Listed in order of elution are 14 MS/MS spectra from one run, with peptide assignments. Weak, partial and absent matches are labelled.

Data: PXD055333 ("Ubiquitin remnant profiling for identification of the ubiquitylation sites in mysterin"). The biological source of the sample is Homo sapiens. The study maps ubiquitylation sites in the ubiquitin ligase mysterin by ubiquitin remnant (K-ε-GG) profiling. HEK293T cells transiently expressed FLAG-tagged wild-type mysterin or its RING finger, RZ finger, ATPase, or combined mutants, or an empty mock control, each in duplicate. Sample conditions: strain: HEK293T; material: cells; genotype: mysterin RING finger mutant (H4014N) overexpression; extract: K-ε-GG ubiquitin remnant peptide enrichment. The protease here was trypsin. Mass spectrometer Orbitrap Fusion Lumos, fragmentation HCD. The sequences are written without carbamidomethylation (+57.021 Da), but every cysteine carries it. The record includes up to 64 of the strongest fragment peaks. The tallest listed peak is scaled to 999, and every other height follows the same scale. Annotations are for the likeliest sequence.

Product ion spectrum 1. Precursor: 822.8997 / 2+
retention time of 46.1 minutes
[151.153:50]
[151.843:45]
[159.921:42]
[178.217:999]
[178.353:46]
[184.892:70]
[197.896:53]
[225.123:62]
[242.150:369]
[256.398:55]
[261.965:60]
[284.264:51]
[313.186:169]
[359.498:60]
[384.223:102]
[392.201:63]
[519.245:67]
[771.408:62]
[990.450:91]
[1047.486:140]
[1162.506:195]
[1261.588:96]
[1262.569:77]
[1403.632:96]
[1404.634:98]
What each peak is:
| m/z | ion |
|---|---|
| 519.245 | y3+ +K(+114.04)EE |
| 990.450 | y7+ |
| 1047.486 | y8+ +G |
| 1162.506 | y9+ +D |
| 1261.588 | y10+ +V |
| 1403.632 | y12+ +AA |
| 242.150 | b2+ +LQ |
| 313.186 | b3+ +A |
| 384.223 | b4+ +A |
| 225.123 | b2-NH3+ |
| 1404.634 | y12+ M+1 |
Leading candidate: LQAAVDGPMDKK(+114.04)EE (prob. 65%); alternatively LQAAVDGPMDK(+114.04)KEE (prob. 30%)
From protein: B-cell receptor-associated protein 31 (BCAP31, P51572); Location: 233-246

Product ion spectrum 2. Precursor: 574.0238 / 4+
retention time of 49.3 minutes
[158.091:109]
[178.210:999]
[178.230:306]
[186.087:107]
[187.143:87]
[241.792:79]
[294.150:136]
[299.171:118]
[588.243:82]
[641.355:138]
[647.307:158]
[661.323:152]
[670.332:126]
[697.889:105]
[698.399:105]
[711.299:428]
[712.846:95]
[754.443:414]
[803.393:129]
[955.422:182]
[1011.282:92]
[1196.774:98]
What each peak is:
| m/z | ion |
|---|---|
| 294.150 | y2+ +M(+15.99)K |
| 711.299 | y6+ |
| 955.422 | y8+ +PF |
| 186.087 | b2+ +NA |
| 299.171 | b3+ +L |
| 661.323 | b11-NH3++ |
| 158.091 | a2+ |
Leading candidate: NALIHK(+114.04)SSVNCPFSSQDM(+15.99)K (prob. 90%)
Precursor mass error: +1.5 ppm; From protein: ATP-dependent RNA helicase A (DHX9, Q08211); Location: 1019-1037

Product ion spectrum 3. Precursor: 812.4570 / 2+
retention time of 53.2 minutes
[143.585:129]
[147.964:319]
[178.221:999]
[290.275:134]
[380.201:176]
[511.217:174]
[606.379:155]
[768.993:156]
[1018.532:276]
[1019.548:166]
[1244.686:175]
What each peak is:
| m/z | ion |
|---|---|
| 1018.532 | y10+ |
| 1244.686 | y12+ +LL |
| 380.201 | b2+ +K(+114.04)H |
| 606.379 | b4+ +LL |
Leading candidate: K(+114.04)HLLPVTTADLSSK (prob. 60%); alternatively anything else (prob. 40%)

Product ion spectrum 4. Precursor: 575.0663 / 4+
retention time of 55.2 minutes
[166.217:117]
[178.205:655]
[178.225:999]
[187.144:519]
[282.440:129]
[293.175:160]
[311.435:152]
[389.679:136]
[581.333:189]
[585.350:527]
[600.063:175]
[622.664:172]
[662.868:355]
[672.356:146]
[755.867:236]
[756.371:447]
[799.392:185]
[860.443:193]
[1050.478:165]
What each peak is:
| m/z | ion |
|---|---|
| 585.350 | y4+ |
| 293.175 | y4++ |
| 860.443 | y7+ +SGM |
| 581.333 | b11++ |
| 662.868 | b12++ +Y |
| 756.371 | y6-NH3+ |
Leading candidate: KVKPQPPLSDAYLSGMPAK(+114.04)R (prob. 60%); alternatively anything else (prob. 40%)

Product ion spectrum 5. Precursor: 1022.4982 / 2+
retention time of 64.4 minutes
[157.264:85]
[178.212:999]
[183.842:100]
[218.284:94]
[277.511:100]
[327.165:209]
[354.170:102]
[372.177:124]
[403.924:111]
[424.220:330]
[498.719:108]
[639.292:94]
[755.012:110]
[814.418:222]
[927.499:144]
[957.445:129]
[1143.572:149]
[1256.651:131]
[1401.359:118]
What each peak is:
| m/z | ion |
|---|---|
| 814.418 | y6+ |
| 927.499 | y7+ +I |
| 1143.572 | y9+ +DT |
| 1256.651 | y10+ +L |
| 372.177 | b3+ +ELE |
Leading candidate: ELEASEELDTICPK(+114.04)APK (prob. 65%); alternatively ELEASEELDTICPKAPK(+114.04) (prob. 25%)
From protein: Glutaredoxin-3 (GLRX3, O76003); Location: 218-234

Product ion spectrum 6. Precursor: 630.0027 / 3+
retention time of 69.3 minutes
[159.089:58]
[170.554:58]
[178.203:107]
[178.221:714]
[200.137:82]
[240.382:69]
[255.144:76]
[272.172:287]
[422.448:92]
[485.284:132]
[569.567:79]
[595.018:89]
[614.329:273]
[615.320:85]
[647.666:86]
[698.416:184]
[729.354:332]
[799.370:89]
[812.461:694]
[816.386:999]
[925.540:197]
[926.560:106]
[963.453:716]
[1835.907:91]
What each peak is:
| m/z | ion |
|---|---|
| 272.172 | y2+ +PR |
| 485.284 | y4+ +NV |
| 614.329 | y5+ +E |
| 729.354 | y6+ +D |
| 816.386 | y7+ +S |
| 963.453 | y8+ +F |
| 698.416 | b6+ |
| 812.461 | b7+ +N |
| 925.540 | b8+ +L |
| 255.144 | y2-NH3+ |
Leading candidate: K(+114.04)LVGSVNLFSDENVPR (prob. 99%)
Precursor mass error: +0.7 ppm; From protein: Myb-binding protein 1A (MYBBP1A, Q9BQG0); Location: 231-246

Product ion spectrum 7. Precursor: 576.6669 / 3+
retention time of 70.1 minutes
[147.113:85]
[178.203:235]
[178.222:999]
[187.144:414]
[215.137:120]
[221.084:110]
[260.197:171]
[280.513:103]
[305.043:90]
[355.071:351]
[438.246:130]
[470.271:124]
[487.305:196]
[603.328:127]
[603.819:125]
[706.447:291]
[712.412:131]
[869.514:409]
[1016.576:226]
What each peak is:
| m/z | ion |
|---|---|
| 147.113 | y1+ +K |
| 260.197 | y2+ +L |
| 706.447 | y6+ |
| 869.514 | y7+ +Y |
| 1016.576 | y8+ +F |
| 470.271 | b5+ |
| 712.412 | b6+ +K(+114.04) |
Leading candidate: KQAAAK(+114.04)FYSFLVLK (prob. 90%)
Precursor mass error: +1.1 ppm

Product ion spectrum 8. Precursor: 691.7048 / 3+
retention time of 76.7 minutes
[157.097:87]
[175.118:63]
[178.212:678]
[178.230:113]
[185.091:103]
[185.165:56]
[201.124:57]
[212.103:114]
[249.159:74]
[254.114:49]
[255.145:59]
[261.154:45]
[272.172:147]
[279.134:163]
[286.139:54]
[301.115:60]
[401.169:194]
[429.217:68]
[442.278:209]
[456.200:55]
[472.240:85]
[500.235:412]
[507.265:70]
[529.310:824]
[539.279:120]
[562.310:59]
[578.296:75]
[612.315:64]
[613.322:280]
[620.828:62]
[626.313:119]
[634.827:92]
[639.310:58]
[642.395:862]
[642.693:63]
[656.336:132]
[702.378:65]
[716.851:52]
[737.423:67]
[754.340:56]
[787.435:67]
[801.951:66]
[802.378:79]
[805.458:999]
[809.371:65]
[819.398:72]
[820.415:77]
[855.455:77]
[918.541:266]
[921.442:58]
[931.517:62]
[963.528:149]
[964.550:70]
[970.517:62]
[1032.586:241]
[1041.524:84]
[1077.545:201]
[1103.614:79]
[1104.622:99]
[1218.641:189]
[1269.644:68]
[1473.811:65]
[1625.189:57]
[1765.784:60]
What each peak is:
| m/z | ion |
|---|---|
| 175.118 | y1+ +R |
| 918.541 | y7+ |
| 1032.586 | y8+ +N |
| 1473.811 | y12+ |
| 737.423 | y12++ |
| 429.217 | b6++ |
| 1041.524 | b8+ +PS |
| 578.296 | b9++ +N |
| 963.528 | y15-H2O++ |
Leading candidate: ERWQRTPSNELYKPLR (prob. 65%); alternatively ERWQRTPSNLEYKPLR (prob. 15%); alternatively ERWQRTPSNELYKLPR (prob. 10%)

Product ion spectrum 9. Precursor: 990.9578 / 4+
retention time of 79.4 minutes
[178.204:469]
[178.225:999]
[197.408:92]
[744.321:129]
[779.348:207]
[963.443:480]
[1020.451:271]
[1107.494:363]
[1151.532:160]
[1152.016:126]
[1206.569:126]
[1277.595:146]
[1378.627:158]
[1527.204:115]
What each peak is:
| m/z | ion |
|---|---|
| 779.348 | y6+ |
| 963.443 | y8+ +PS |
| 1020.451 | y9+ +G |
| 1107.494 | y10+ +S |
| 1206.569 | y11+ +V |
| 1277.595 | y12+ +A |
| 744.321 | b12++ |
| 1151.532 | b19++ |
Leading candidate: HHYMDGQTPCLFVSSK(+114.04)ADLPEGVAVSGPSPAEFCR (prob. 60%); alternatively anything else (prob. 40%)

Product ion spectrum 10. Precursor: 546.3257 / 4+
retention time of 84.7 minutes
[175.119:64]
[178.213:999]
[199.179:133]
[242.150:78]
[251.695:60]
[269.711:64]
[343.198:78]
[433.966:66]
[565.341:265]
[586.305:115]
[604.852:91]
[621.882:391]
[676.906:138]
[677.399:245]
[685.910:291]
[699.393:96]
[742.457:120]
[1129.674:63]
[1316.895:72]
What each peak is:
| m/z | ion |
|---|---|
| 1129.674 | y8+ |
| 565.341 | y8++ |
| 621.882 | y9++ +L |
| 685.910 | y10++ +Q |
| 742.457 | y11++ +L |
| 586.305 | b5+ |
| 699.393 | b6+ +L |
| 676.906 | y10-H2O++ |
| 677.399 | y10-NH3++ |
| 199.179 | a2+ |
| 242.150 | internal-LQ |
| 343.198 | internal-QLT |
Leading candidate: LIETELLQLTQLELK(+114.04)RK (prob. 85%); alternatively anything else (prob. 15%)
Precursor mass error: +0.2 ppm; From protein: E3 ubiquitin-protein ligase LRSAM1 (LRSAM1, Q6UWE0); Location: 477-493

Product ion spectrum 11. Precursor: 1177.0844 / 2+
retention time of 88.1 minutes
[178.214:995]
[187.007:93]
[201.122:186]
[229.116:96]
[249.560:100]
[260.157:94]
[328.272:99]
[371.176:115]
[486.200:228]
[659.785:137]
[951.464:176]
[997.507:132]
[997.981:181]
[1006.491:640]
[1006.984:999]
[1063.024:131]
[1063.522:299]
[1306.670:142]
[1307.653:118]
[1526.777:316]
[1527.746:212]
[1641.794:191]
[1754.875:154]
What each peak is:
| m/z | ion |
|---|---|
| 951.464 | y9+ |
| 1306.670 | y11+ +LK(+114.04) |
| 1526.777 | y13+ +GY |
| 1641.794 | y14+ +D |
| 1754.875 | y15+ +L |
| 1006.491 | y17++ +PC |
| 1063.024 | y18++ +L |
| 229.116 | b2+ +DI |
| 997.981 | y17-NH3++ |
| 201.122 | a2+ |
| 371.176 | internal-LPC |
| 486.200 | internal-PCLD |
| 1006.984 | y17++ M+1 |
| 1063.522 | y18++ M+1 |
Leading candidate: DILPCLDGYLK(+114.04)TSALSDETK (prob. 90%)
Precursor mass error: +1.0 ppm; From protein: DNA-dependent protein kinase catalytic subunit (PRKDC, P78527); Location: 791-810

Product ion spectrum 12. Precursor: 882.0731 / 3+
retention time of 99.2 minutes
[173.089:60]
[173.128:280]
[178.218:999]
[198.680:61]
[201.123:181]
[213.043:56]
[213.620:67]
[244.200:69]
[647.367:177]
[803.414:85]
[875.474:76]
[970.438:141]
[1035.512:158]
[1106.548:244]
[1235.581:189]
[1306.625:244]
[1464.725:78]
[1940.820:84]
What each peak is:
| m/z | ion |
|---|---|
| 647.367 | y4+ |
| 875.474 | y6+ +DI |
| 1035.512 | y7+ +C |
| 1106.548 | y8+ +A |
| 1235.581 | y9+ +E |
| 1306.625 | y10+ +A |
| 970.438 | y16++ |
| 201.123 | b2+ +SI |
| 173.128 | a2+ |
Leading candidate: SIEDFISCLDSAAEACDIMVK(+114.04)R (prob. 90%)
Precursor mass error: -0.2 ppm; From protein: E3 UFM1-protein ligase 1 (UFL1, O94874); Location: 634-655

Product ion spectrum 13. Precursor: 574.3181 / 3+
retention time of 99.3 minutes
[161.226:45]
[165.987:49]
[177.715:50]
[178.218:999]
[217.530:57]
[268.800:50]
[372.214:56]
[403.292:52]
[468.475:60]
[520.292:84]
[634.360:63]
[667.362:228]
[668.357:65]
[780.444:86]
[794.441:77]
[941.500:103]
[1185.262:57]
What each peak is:
| m/z | ion |
|---|---|
| 520.292 | y4+ |
| 667.362 | y5+ +F |
| 780.444 | y6+ +L |
| 794.441 | b7+ |
| 941.500 | b8+ +F |
Leading candidate: KHAVLMNFLFTMLR (prob. 90%)
Precursor mass error: +0.5 ppm; From protein: Coatomer subunit gamma-1 (COPG1, Q9Y678); Location: 393-406

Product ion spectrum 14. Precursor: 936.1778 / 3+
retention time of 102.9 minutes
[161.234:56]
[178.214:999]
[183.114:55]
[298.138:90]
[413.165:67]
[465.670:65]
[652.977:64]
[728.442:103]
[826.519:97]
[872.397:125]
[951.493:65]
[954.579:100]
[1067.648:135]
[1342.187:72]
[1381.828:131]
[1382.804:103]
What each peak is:
| m/z | ion |
|---|---|
| 826.519 | y6+ |
| 954.579 | y7+ +Q |
| 1067.648 | y8+ +L |
| 1381.828 | y11+ +SNL |
| 183.114 | b2-H2O+ |
| 298.138 | internal-PEA |
| 413.165 | internal-PEAD |
Leading candidate: ISEPEADVESVLGVSNLLQVLQK(+114.04)PK (prob. 50%); alternatively ISEPEADVESVLGVSNLLQVLQKPK(+114.04) (prob. 5%); alternatively anything else (prob. 45%)